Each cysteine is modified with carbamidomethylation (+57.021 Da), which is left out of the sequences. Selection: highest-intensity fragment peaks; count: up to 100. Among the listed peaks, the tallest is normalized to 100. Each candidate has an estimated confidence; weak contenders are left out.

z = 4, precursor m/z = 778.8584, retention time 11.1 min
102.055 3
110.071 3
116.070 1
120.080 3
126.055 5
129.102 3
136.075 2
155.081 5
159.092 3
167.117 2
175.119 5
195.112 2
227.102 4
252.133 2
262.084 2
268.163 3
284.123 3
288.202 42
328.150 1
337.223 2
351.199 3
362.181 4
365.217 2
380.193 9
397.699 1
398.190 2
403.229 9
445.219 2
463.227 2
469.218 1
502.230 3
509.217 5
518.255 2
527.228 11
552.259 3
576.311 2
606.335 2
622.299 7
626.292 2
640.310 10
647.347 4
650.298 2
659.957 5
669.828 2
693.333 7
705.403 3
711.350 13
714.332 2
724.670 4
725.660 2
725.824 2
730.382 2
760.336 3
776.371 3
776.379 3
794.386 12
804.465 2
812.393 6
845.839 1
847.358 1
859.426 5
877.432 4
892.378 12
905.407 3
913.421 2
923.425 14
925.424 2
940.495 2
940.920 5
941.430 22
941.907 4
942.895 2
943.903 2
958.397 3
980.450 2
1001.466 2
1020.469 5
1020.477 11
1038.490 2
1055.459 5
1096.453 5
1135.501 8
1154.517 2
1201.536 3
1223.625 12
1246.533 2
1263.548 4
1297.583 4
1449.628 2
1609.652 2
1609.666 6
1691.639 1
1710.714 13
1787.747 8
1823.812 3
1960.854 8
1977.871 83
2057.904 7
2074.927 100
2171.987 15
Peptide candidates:
1) ELHM(+15.99)LATEPPPGITCWQDKDQMDDLR [firm, 99%]
Modified residues: oxidation on M4
Molecular formula: C132H206N36O45S3
Monoisotopic mass: 3111.4100 Da
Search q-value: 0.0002
Neutral mass: 3111.404 Da
Fragment assignments: 102.055 a1; 110.071 H immonium; 155.081 int. PG; 159.092 W immonium; 167.117 int. PP-CO; 175.119 y1; 195.112 int. PP; 227.102 int. EP; 252.133 int. PPG; 262.084 int. TC; 268.163 int. PGI; 288.202 y2; 328.150 int. TEP; 362.181 b3-H2O; 365.217 int. PPGI; 380.193 b3; 397.699 b7-H2O++; 403.229 y3; 463.227 b4-CH4SO; 469.218 int. HM(+15.99)LA; 502.230 y8-NH3++; 509.217 b4-H2O; 518.255 y4; 527.228 b4; 576.311 b5-CH4SO; 622.299 b5-H2O; 626.292 int. PPGITC; 640.310 b5; 647.347 b6-CH4SO; 659.957 y16+++; 693.333 b6-H2O; 711.350 b6; 724.670 y18+++; 760.336 y6-NH3; 794.386 b7-H2O; 812.393 b7; 847.358 y13-NH3++; 892.378 y7; 923.425 b8-H2O; 925.424 b16++; 940.920 y15++; 941.430 b8; 980.450 b17-H2O++; 1020.477 y8; 1038.490 b9; 1135.501 y9; 1201.536 y20++; 1246.533 y10-NH3; 1263.548 y10; 1449.628 y11; 1609.666 y12; 1710.714 y13; 1823.812 y14; 1960.854 b17-NH3; 1977.871 y16; 2057.904 y17-NH3; 2074.927 y17; 2171.987 y18

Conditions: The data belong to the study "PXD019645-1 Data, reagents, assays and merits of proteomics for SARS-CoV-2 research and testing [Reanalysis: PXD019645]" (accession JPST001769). Peptides were produced with trypsin as the protease. For these measurements the instrument was Orbitrap Fusion Lumos.